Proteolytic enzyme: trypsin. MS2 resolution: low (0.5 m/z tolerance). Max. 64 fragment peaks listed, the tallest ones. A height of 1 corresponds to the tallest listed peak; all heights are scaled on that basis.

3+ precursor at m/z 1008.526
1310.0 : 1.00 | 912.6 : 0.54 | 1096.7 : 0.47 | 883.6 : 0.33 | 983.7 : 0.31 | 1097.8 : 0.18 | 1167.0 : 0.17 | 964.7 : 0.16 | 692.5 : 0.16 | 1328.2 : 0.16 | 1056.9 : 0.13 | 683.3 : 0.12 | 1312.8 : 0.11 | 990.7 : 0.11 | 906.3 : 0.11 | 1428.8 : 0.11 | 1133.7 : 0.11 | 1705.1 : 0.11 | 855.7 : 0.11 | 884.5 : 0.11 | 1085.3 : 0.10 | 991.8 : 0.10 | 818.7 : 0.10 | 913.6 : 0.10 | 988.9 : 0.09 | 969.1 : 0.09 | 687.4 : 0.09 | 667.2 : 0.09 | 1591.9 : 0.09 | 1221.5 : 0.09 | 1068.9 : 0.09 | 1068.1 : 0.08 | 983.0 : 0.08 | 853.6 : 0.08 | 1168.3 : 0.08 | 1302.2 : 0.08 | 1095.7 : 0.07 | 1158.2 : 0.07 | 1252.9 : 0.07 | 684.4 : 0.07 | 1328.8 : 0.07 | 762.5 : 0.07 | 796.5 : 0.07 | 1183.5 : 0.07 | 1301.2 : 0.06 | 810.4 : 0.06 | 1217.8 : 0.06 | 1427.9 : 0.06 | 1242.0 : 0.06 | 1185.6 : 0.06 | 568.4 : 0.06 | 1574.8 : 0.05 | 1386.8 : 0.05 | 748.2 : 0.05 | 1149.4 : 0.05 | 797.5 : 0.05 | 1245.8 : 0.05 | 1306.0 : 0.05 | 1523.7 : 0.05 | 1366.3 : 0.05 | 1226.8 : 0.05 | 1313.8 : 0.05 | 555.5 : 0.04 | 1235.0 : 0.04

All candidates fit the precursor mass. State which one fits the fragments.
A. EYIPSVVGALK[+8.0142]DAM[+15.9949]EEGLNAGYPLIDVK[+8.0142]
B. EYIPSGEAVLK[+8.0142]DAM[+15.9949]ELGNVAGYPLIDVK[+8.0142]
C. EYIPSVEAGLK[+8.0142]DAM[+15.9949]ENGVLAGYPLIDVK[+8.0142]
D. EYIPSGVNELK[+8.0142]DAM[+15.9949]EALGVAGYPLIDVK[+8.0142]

Choice C, EYIPSVEAGLK[+8.0142]DAM[+15.9949]ENGVLAGYPLIDVK[+8.0142].

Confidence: near certain, 98%
Ions assigned: y(6) at 692.5, y(7) at 855.7, y(8) at 912.6, y(9) at 983.7, y(10) at 1096.7, y(12) at 1252.9, y(18) 2+ at 983.0, y(20) 2+ at 1068.1, y(22) 2+ at 1168.3, y(23) 2+ at 1217.8, y(25) 2+ at 1310.0, y(26) 2+ at 1366.3, b(18) 2+ at 964.7, b(20) 2+ at 1056.9, b(21) 2+ at 1085.3, b(22) 2+ at 1167.0, b(25) 2+ at 1328.2, y(17)-H2O 2+ or b(17)-H2O 2+ at 906.3, y(8) isotope at 913.6, y(10) isotope at 1097.8